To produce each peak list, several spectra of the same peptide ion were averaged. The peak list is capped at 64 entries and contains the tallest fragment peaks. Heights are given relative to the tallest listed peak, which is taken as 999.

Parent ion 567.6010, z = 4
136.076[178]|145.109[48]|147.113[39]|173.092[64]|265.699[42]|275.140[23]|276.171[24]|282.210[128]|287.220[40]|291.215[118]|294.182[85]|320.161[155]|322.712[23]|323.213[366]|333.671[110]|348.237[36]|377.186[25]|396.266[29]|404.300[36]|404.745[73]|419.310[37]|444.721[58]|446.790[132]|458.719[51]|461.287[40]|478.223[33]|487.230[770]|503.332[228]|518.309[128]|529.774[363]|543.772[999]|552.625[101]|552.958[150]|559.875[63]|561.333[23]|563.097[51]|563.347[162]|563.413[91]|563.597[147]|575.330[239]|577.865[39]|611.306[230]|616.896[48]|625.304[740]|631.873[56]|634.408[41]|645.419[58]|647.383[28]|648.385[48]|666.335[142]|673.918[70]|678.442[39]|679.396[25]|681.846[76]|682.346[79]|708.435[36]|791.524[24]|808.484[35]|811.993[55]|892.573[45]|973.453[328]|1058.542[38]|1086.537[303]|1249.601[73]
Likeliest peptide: (itraq4)-LK(itraq4)DYINNLLTIDK(itraq4)K(itraq4)
Match probability: 0.99
Modifications: an iTRAQ 4-plex tag on the N-terminus, an iTRAQ 4-plex tag on K2, an iTRAQ 4-plex tag on K13 and an iTRAQ 4-plex tag on K14
Elemental formula: C93[13C]12H179N23[15N]4O27
Matched intensity: 33%
Peak assignments:
- y_1 +K(itraq4), 291.215
- y_2 +K(itraq4), 563.413
- y_2 2+, 282.210
- y_3 +D, 678.442
- y_4 +I, 791.524
- y_4 2+, 396.266
- y_5 +T, 892.573
- y_5 2+, 446.790
- y_6 2+ +L, 503.332
- y_7 2+ +L, 559.875
- y_8 2+ +N, 616.896
- y_9 2+ +N, 673.918
- y_11 2+ +YI, 811.993
- b_2 2+ +(itraq4)-LK(itraq4), 265.699
- b_3 +D, 645.419
- b_3 2+, 323.213
- b_4 +Y, 808.484
- b_4 2+, 404.745
- b_5 2+ +I, 461.287
- b_6 2+ +N, 518.309
- b_7 2+ +N, 575.330
- b_8 2+ +L, 631.873
- p-H2O 4+, 563.097
- p-NH3 4+, 563.347
- immonium Y, 136.076
- intact tag, 145.109
- p-NH3 4+ isotope, 563.597

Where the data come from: This one is from Plasmodium falciparum. Fragmentation = HCD.